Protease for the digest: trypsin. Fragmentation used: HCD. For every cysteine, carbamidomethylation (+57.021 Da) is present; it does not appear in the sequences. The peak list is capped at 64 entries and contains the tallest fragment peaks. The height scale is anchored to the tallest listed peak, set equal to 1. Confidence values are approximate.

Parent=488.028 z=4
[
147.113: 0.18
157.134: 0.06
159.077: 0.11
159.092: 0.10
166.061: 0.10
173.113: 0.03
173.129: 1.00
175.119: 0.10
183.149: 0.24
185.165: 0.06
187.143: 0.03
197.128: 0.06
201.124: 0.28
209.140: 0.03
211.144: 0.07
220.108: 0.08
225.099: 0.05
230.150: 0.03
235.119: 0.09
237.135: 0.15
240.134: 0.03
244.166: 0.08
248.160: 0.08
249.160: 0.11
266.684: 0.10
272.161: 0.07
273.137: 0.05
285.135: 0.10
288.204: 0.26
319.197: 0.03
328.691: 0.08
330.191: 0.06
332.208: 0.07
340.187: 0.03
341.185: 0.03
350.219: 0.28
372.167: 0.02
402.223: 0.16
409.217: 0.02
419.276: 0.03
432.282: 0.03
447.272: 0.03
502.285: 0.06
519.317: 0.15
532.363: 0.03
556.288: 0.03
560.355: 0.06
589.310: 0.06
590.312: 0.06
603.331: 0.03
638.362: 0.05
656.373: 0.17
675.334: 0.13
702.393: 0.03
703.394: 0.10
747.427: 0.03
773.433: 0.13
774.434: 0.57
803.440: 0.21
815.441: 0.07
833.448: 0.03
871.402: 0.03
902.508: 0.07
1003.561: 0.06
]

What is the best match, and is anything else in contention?
  LVHPIEGSITVFHSLATK | 99%

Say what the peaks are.
350.219 b3, 803.440 y7, 147.113 y1, 656.373 y6, 402.223 y7²⁺, 519.317 y5, 328.691 y6²⁺, 248.160 y2, 815.441 b8-H2O, 332.208 b3-H2O, 272.161 internal-SLA, 902.508 y8, 502.285 y9²⁺, 185.165 a2, 1003.561 y9, 560.355 b5, 638.362 y6-H2O, 340.187 internal-PIE, 419.276 a4, 230.150 y2-H2O, 833.448 b8, 319.197 y3, 432.282 y4, 532.363 a5, 447.272 b4, 372.167 internal-FHS, 409.217 internal-HSLA

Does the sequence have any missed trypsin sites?
The peptide contains none.